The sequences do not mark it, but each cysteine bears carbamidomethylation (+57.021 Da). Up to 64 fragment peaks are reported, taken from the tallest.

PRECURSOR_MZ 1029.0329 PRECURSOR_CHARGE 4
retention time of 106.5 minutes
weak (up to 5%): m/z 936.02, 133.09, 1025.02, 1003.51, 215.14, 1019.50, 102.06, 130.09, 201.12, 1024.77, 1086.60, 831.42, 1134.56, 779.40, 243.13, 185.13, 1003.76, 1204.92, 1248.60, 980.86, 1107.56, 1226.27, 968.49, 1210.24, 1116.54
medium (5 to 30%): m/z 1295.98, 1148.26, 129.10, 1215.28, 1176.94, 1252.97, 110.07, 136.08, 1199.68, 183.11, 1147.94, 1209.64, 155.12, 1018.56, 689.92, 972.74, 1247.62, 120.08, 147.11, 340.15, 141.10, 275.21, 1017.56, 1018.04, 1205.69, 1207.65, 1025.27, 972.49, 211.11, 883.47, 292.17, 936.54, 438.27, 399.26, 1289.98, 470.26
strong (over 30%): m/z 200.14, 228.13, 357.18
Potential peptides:
  NIEIDSPYEISRAPDELHYTYLDTFGRPVIVAYKK (confidence 0.90)
Chemical formula: C189H286N46O57
Calculated mass: 4112.0895 Da
Explained intensity: 69%
Organism: Homo sapiens
Fragment matches: y1+ = 147.11, y2+ = 275.21, y3+ = 438.27, y12++ = 689.92, y16++ = 936.02, y17++ = 1017.56, y29+++ = 1147.94, y30+++ = 1176.94, y31+++ = 1215.28, y32+++ = 1252.97, y33+++ = 1295.98, b2+ = 228.13, b3+ = 357.18, b4+ = 470.26, y1-H2O+ = 129.10, y1-NH3+ = 130.09, b2-NH3+ = 211.11, b3-NH3+ = 340.15, a2+ = 200.14, p-NH3++++ = 1024.77, internal IS-H2O = 183.11, internal IS = 201.12, internal IE-CO = 215.14, internal IE = 243.13, internal YK = 292.17, Imm-E = 102.06, Imm-H = 110.07, Imm-F = 120.08, Imm-Y = 136.08, p-NH3++++ isotope = 1025.02, p-NH3++++ 2nd isotope = 1025.27

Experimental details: Source organism: Homo sapiens. Sample conditions: material: cultured cells; method: SILAC triplex (light, medium, heavy), Q Exactive HCD DDA; mixed cell types: embryonic stem cells, embryonic stem cell-derived MSC, bone marrow-derived MSC; extract: nuclear protein fraction; fraction: 3. The protein sample was treated with trypsin for digestion. The technique used to fragment the peptides was HCD.